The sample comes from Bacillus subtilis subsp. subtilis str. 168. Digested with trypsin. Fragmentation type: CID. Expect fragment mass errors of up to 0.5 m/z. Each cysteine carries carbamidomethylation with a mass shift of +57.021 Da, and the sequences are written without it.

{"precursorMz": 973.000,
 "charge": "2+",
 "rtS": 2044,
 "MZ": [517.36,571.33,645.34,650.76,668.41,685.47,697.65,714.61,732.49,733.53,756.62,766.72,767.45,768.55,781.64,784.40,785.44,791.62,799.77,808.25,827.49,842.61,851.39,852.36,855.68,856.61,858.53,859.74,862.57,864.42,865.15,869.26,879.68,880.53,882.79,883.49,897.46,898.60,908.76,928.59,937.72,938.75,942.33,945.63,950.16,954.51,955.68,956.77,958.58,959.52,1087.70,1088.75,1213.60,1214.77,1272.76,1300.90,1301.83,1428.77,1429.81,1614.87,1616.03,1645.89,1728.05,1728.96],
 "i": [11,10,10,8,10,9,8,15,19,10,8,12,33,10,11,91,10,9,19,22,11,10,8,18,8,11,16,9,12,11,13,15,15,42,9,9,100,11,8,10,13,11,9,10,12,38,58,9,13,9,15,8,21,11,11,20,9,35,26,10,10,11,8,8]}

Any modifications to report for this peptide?
Negative.

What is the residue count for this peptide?
Residues: 16.

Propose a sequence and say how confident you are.
LNRNFSPEENVQWLAK
Match probability: 0.99

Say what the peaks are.
517.36 is y4 | 645.34 is y5 or b5 | 714.61 is b6-H2O | 732.49 is b6 | 733.53 is b6 13C | 781.64 is y13 2+ | 855.68 is b14-H2O 2+ | 858.53 is y7 | 958.58 is b8 | 959.52 is b8 13C | 1087.70 is b9 | 1088.75 is b9 13C | 1213.60 is y10 | 1214.77 is y10 13C | 1300.90 is y11 or b11 | 1428.77 is b12 | 1429.81 is b12 13C | 1614.87 is b13 | 1616.03 is b13 13C | 1728.05 is b14 | 1728.96 is b14 13C

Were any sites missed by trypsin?
Missed cleavages: 1; C-terminal to R3.

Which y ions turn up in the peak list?
y4, y7, y10 and y13.

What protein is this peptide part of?
dTTP/UTP pyrophosphatase (maf, Q02169), residues 36 to 51.

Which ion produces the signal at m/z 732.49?
Peak m/z 732.49 -> b6: the first 6 residues (LNRNFS), charge 1+.